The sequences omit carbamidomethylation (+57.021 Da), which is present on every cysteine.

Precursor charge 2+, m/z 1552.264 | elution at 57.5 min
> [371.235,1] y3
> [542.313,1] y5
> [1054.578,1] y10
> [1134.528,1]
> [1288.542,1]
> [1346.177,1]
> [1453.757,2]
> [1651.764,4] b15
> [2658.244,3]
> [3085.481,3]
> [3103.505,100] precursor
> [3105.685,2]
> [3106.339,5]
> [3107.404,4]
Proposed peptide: VFSLDQSYGYGTGLYPDSVGLNDLGNPVR
Estimated probability: 0.60
Neutral mass: 3102.513 Da

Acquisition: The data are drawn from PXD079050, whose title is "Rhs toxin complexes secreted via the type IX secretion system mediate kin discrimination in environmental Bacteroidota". Sample origin: Chryseobacterium nematophagum. The digesting enzyme was trypsin. MS/MS acquired on timsTOF HT.